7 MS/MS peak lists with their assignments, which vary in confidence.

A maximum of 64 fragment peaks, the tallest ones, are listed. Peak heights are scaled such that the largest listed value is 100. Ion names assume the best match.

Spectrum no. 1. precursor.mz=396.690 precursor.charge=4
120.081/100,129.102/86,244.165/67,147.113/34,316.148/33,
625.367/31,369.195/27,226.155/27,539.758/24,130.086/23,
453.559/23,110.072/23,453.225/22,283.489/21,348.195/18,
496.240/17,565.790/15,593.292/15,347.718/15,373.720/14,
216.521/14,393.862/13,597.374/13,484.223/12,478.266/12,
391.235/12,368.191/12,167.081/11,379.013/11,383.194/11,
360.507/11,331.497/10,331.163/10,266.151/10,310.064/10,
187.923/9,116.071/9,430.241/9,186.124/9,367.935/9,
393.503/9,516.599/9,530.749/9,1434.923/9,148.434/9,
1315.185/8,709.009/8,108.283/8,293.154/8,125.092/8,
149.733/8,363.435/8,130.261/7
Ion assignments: 147.113 is y1 +K | 244.165 is y2 +P | 391.235 is y3 +F | 478.266 is y4 +S | 593.292 is y5 +D | 565.790 is y9^2 | 186.124 is b2 +KG | 129.102 is y1-H2O | 130.086 is y1-NH3 | 226.155 is y2-H2O | 110.072 is imm(H) | 120.081 is imm(F)
Likeliest peptide: KGS(+79.97)TFRPHDSFPK
ID confidence: 55%
Close rivals: KGST(+79.97)FRPHDSFPK - 45%

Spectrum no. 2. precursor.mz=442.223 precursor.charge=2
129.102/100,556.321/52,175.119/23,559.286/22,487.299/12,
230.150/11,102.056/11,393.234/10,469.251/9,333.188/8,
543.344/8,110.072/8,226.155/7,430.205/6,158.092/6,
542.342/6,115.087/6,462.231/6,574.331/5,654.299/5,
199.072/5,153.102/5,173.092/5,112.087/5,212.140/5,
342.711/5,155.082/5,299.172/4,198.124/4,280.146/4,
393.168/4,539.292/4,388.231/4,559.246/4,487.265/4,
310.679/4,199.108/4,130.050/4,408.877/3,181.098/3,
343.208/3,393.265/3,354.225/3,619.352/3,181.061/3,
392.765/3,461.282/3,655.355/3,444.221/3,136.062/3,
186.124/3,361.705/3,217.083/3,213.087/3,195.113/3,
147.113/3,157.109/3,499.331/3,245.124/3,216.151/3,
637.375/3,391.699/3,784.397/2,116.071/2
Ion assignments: no ion series assigned
Likeliest peptide: unknown

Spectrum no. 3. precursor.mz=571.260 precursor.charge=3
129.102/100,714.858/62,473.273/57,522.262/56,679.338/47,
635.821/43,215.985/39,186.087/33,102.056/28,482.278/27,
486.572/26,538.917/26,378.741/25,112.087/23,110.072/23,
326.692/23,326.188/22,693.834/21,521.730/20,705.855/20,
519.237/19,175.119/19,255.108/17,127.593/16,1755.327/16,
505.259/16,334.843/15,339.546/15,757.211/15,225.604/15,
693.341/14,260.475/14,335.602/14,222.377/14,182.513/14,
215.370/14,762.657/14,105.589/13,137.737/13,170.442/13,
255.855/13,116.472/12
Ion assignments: no ion series assigned
Likeliest peptide: no reliable match

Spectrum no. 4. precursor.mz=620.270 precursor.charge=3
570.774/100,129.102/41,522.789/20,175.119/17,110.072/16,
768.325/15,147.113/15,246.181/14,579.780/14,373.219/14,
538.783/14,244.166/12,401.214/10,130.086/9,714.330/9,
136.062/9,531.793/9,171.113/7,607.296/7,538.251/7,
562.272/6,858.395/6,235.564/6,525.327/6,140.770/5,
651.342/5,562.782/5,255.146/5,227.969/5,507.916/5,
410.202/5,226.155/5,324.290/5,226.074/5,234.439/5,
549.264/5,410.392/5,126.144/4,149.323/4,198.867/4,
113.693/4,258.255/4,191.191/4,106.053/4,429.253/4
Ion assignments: no ion series assigned
Likeliest peptide: unassigned

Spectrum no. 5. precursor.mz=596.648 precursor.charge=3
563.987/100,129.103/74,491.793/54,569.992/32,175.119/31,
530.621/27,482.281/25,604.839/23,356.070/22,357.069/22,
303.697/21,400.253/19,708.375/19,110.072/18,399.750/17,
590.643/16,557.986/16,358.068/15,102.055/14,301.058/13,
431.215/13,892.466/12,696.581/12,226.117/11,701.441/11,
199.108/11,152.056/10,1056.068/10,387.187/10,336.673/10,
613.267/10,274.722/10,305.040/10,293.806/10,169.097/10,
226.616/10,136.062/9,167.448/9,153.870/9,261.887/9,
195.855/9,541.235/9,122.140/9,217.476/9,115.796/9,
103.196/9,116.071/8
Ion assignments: no ion series assigned
Likeliest peptide: not identified

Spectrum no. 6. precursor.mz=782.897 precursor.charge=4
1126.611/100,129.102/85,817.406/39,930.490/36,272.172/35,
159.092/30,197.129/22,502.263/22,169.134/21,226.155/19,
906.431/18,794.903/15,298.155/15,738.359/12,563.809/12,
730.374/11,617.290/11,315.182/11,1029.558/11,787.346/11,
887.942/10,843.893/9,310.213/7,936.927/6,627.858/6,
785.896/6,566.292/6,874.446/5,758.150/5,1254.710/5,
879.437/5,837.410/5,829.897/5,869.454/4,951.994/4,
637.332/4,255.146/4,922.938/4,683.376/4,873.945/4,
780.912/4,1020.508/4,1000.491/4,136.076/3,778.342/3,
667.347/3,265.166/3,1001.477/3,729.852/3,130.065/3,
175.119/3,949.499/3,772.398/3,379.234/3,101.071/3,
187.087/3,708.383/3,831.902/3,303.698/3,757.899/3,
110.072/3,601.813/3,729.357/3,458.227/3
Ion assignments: no ion series assigned
Likeliest peptide: no peptide assigned

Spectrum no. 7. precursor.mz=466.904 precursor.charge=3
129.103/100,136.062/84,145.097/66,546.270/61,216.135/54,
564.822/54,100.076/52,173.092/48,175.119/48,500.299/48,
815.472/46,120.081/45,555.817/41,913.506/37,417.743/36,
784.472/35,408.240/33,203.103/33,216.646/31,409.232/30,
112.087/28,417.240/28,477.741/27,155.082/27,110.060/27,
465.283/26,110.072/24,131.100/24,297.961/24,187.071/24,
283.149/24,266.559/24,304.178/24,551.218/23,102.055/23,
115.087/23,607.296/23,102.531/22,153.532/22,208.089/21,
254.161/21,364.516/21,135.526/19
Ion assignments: no ion series assigned
Likeliest peptide: not identified

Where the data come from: Sampled organism(s): Homo sapiens. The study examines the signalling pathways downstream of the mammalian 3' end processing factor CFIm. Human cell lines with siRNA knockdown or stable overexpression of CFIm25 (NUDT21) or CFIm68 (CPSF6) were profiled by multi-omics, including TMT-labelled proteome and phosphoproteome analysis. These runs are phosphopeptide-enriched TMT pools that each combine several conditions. MS/MS acquired on Q Exactive HF.